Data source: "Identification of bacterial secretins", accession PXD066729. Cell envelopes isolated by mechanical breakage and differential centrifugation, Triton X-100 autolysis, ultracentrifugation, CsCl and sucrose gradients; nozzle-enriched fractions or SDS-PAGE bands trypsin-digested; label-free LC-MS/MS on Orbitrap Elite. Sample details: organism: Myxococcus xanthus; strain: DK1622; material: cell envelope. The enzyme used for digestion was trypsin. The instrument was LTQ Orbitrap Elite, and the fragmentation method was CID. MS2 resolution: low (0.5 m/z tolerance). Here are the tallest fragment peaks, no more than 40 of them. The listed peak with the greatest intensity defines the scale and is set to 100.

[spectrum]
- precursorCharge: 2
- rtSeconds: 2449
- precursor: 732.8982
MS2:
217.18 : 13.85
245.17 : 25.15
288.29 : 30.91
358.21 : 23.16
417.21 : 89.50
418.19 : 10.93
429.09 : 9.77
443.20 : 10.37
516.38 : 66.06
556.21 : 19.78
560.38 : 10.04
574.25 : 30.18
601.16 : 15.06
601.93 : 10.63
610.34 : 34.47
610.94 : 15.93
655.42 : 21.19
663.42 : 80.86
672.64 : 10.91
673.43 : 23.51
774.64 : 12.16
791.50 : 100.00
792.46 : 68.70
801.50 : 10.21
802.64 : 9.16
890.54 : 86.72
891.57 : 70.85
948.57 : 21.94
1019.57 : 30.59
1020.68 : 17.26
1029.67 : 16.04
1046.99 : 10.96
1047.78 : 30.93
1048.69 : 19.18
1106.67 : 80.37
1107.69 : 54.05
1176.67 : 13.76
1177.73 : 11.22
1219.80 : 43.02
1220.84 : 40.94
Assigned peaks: y6 at 791.50, y3 at 417.21, y7 at 890.54, y5 at 663.42, y9 at 1106.67, y4 at 516.38, y9 iso1 at 1107.69, y10 at 1219.80, y10 iso1 at 1220.84, y10²⁺ at 610.34, y2 at 288.29, y8 at 1019.57, b5 at 574.25, b2 at 245.17, b6 at 673.43, b3 at 358.21, b8 at 948.57, b6-H2O at 655.42, b5-H2O at 556.21, y8 iso1 at 1020.68, b9-H2O at 1029.67, a2 at 217.18, b10 at 1176.67, b10 iso1 at 1177.73, y3 iso1 at 418.19, b7 at 801.50
Proposed sequence: MILSEVQFVEIR with an M+1 precursor
Reliability: probable
Lower-ranked matches: none
Modified residues: none
Theoretical neutral mass: 1462.7854 Da
Explained intensity: 77%
Backbone bonds with an ion: 9 of 11
Observed mass: 1463.782 Da (M+1 peak)